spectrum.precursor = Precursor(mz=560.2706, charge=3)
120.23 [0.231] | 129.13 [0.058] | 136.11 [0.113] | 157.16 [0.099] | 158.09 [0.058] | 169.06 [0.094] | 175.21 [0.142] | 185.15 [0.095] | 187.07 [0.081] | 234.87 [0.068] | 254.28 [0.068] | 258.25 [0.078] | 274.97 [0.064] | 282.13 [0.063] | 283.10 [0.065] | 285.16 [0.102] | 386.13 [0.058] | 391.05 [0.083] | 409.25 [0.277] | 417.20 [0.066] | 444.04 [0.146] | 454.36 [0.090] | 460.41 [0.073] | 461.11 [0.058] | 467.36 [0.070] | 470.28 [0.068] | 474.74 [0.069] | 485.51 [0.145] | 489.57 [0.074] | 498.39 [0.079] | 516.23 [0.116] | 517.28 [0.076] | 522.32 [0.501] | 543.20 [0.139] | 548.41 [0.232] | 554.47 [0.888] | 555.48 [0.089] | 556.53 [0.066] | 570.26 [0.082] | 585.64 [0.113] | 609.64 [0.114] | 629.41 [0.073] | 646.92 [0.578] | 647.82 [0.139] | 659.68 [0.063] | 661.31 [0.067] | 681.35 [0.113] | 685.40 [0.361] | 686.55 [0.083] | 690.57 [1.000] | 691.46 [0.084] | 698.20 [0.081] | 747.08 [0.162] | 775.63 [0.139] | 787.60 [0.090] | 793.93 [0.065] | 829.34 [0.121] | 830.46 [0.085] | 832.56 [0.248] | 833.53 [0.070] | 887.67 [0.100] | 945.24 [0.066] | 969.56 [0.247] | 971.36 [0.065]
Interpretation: EGLSGEHHFYISFR
Conf.: very high
Formula: C77H107N21O22
Calculated mass: 1677.7900 Da
Mass error: +0.0 ppm
Share of listed intensity explained: 62%
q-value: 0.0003
Neutral mass: 1677.790 Da
Residues the ladder does not order: G5-H7, S12-F13
Fragment assignments: immonium F = 120.23 | immonium Y = 136.11 | y1-H2O = 157.16 | b2-H2O = 169.06 | y1 = 175.21 | b2 = 187.07 | b3-H2O = 282.13 | y3 = 409.25 | y7++ = 485.51 | y4 = 522.32 | p-H2O+++ = 554.47 | b10-H2O++ = 570.26 | y10++ = 646.92 | y11-H2O++ = 681.35 | y5 = 685.40 | y5 isotope = 686.55 | y11++ = 690.57 | y12++ = 747.08 | y13++ = 775.63 | b8-H2O = 829.34 | y6 = 832.56 | y6 isotope = 833.53 | y7 = 969.56

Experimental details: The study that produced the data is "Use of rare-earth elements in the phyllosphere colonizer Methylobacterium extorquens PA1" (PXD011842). Origin (species): Methylorubrum extorquens PA1. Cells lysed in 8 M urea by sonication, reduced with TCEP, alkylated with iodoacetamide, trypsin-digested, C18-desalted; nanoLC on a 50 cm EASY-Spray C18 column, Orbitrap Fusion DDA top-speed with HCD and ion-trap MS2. Experimental condition: strain: PA1; material: bacterial cells. Peptides were produced with trypsin as the protease. Tandem mass spectra were obtained on Orbitrap Fusion by means of HCD fragmentation. Fragment masses are of low resolution, good to about 0.5 m/z.